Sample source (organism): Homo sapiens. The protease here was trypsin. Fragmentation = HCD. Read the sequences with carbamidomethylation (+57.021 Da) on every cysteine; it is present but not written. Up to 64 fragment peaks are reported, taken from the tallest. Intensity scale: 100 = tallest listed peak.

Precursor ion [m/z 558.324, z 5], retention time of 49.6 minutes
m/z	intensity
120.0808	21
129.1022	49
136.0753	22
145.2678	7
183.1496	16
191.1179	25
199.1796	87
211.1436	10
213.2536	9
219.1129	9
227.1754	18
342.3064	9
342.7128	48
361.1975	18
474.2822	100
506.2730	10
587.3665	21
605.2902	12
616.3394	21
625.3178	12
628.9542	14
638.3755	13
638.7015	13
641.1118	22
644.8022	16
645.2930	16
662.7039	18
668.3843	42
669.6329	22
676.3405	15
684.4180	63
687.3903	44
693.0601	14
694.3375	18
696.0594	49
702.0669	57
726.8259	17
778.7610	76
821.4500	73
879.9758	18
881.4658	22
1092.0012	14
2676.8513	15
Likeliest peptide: LIVKEYEVRSSGRVVSLSTPIIWR - fairly confident
Mods: none
Molecular formula: C127H211N35O35
Matched intensity: 56%
Backbone bonds with an ion: 9 of 23
Neutral mass: 2786.584 Da
Ion assignments:
136.08,imm. Y
183.15,PI-CO internal
199.18,a2
211.14,PI internal
227.18,b2
342.71,y5++
361.20,y2
474.28,y3
587.37,y4
638.38,y17+++
668.38,b18+++
684.42,y5
702.07,b19+++
778.76,y20+++
821.45,y21+++